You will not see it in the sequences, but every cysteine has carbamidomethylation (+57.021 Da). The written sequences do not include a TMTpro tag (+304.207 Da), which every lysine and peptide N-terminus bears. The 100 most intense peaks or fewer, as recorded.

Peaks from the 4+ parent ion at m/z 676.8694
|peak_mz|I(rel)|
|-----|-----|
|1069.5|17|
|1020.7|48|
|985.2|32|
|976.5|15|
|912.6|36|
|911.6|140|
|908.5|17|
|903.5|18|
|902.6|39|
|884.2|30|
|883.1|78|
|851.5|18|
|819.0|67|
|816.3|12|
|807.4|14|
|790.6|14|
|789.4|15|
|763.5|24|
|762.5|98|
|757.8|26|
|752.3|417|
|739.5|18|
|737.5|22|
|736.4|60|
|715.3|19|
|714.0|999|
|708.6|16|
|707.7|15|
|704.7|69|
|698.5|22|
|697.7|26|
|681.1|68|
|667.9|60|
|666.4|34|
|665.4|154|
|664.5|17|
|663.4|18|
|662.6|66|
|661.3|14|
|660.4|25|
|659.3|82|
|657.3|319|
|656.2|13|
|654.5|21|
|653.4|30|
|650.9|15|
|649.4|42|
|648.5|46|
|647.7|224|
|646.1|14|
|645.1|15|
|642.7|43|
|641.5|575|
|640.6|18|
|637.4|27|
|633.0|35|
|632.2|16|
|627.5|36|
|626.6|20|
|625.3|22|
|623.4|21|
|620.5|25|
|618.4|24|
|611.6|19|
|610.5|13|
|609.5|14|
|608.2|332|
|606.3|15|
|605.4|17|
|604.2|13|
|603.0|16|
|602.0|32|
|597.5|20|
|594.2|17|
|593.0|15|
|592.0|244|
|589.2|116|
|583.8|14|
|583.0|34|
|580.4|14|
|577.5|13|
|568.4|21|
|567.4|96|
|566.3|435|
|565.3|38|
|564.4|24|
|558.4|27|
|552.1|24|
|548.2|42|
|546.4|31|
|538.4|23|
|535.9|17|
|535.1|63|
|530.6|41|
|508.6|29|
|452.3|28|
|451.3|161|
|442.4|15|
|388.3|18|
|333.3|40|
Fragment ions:
m/z 451.3: y1
m/z 452.3: y1 M+1
m/z 566.3: y2
m/z 567.4: y2 M+1
m/z 589.2: b13^3
m/z 608.2: b14^3
m/z 657.3: b15^3
m/z 665.4: y3
m/z 666.4: y3 M+1
m/z 714.0: b17^3
m/z 736.4: y4
m/z 737.5: y4 M+1
m/z 752.3: b18^3
m/z 762.5: b11^2 or y18^3
m/z 911.6: b14^2
Best match: DRHPEEGVVAELQGFAVDK
P(correct): 0.99
Alternative assignments: -
Molecular formula: C107[13C]14H192N28[15N]4O37 | Mass error: +0.3 ppm | Share of listed intensity explained: 51% | Source protein: CKLF-like MARVEL transmembrane domain-containing protein 5 (CMTM5, Q96DZ9) | Position in protein: 9-27 | Species: Homo sapiens | Measured neutral mass: 2703.448 Da

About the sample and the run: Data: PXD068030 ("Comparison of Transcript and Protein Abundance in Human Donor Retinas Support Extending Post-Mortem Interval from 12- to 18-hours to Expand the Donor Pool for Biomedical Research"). Sample from Homo sapiens. Sample details: material: retina (macular punch inferior to fovea); mixed in multiplex: post-mortem interval 12 h and 18 h, 7 donors; fraction: high pH fraction 22% acetonitrile. The enzyme used for digestion was trypsin. Acquisition: CID on Orbitrap Eclipse. Expect fragment mass errors of up to 0.5 m/z.